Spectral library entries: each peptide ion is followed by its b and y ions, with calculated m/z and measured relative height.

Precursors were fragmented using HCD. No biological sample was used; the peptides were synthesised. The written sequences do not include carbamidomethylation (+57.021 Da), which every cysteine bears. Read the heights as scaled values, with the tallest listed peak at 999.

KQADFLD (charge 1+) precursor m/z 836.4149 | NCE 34
<pre>
> 247.129;224 [y2]
> 257.161;526 [b2]
> 328.198;802 [b3]
> 394.197;66 [y3]
> 443.225;999 [b4]
> 580.261;39 [y5]
> 590.293;618 [b5]
> 703.377;513 [b6]
> 708.320;39 [y6]
</pre>

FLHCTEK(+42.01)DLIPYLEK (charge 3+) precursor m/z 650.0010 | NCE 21
<pre>
> 147.113;20 [y1]
> 261.160;20 [b2]
> 325.181;130 [y5^2+]
> 381.723;40 [y6^2+]
> 389.239;10 [y3]
> 479.726;100 [b7^2+]
> 537.240;360 [b8^2+]
> 552.303;10 [y4]
> 580.832;60 [y9^2+]
> 593.782;450 [b9^2+]
> 649.356;999 [y5]
> 762.440;240 [y6]
> 780.382;20 [b12^2+]
> 788.340;60 [b6]
> 844.422;20 [y13^2+]
> 875.524;90 [y7]
> 958.445;30 [b7]
> 990.551;130 [y8]
> 1073.472;150 [b8]
> 1160.656;20 [y9]
> 1186.556;200 [b9]
> 1299.640;50 [b10]
</pre>

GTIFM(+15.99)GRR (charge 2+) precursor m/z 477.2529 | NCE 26
<pre>
> 159.076;120 [b2]
> 175.119;999 [y1]
> 272.160;110 [b3]
> 341.676;140 [y5^2+]
> 388.242;160 [y3]
> 398.218;350 [y6^2+]
> 419.229;130 [b4]
> 448.742;90 [y7^2+]
> 535.277;100 [y4]
> 682.345;100 [y5]
> 779.387;450 [b7]
</pre>

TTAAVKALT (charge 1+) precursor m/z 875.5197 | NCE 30
<pre>
> 203.103;30 [b2]
> 233.150;20 [y2]
> 274.140;190 [b3]
> 345.177;969 [b4]
> 432.282;490 [y4]
> 444.245;480 [b5]
> 531.350;100 [y5]
> 572.340;140 [b6]
> 602.387;30 [y6]
> 643.377;999 [b7]
> 673.424;40 [y7]
> 756.461;559 [b8]
> 774.472;10 [y8]
</pre>